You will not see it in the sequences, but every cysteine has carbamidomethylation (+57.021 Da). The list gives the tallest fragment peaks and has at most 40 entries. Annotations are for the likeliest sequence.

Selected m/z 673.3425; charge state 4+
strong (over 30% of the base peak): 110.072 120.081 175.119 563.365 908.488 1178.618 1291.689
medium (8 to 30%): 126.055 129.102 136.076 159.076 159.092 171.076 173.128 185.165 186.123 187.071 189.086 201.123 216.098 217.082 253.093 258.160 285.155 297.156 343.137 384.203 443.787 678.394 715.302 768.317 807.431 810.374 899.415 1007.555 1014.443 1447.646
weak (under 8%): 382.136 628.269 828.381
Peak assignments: 175.119: y1, 563.365: y4, 678.394: y5, 807.431: y6, 908.488: y7, 1007.555: y8, 1178.618: y10, 1291.689: y11, 384.203: b3, 628.269: b5, 715.302: b6, 828.381: b7, 899.415: b8, 1014.443: b9, 810.374: b7-H2O, 159.076: AD-CO internal, 173.128: SL-CO internal, 187.071: AD internal, 189.086: ES-CO internal, 201.123: SL internal, 216.098: NT internal, 217.082: ES internal, 253.093: HD internal, 285.155: IGN internal, 382.136: HDE internal, 110.072: imm. H, 120.081: imm. F
Proposed sequence: FVHDESLADANTVIGNVTEDFIKR (confidence 99%)
Mods: none; Formula: C118H184N32O40; Monoisotopic mass: 2689.3348 Da; Precursor error: +2.3 ppm; Backbone bonds with an ion: 14 of 23; Source protein: 5'-nucleotidase, C-terminal domain protein (Modular protein) (FUT82_02800, A0A0B7GW18)

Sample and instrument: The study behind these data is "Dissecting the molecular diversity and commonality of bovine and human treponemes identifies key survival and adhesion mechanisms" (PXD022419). Sample details: material: cell pellet. The digest was prepared with trypsin. These spectra were measured on Q Exactive.